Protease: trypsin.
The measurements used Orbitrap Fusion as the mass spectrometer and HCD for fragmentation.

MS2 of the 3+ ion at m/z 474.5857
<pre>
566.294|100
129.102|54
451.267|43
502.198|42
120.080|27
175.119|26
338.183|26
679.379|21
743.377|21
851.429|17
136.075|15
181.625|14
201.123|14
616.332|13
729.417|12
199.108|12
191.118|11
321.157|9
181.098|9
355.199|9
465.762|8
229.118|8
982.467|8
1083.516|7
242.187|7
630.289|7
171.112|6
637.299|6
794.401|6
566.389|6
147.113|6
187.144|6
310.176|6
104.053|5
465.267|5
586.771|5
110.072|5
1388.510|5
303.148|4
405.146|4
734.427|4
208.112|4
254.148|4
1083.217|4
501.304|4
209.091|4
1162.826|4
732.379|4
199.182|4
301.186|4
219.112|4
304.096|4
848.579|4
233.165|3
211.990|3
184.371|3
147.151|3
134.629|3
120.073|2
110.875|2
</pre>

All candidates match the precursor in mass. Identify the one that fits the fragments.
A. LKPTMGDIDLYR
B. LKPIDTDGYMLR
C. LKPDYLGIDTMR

LKPTMGDIDLYR, choice A. Matched b and y ions by option: 11 for A, 3 for B and 3 for C.

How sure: 99%
Explained peaks:
566.294,y4
451.267,y3
502.198,internal-PTMGD
175.119,y1
338.183,y2
679.379,y5
743.377,b7
851.429,y7
136.075,Imm-Y
201.123,internal-DI-CO
199.108,internal-PT
321.157,y2-NH3
181.098,internal-PT-H2O
229.118,internal-DI
982.467,y8
1083.516,y9
242.187,b2
171.112,internal-PT-CO
794.401,y6
104.053,Imm-M
405.146,internal-TMGD
304.096,internal-MGD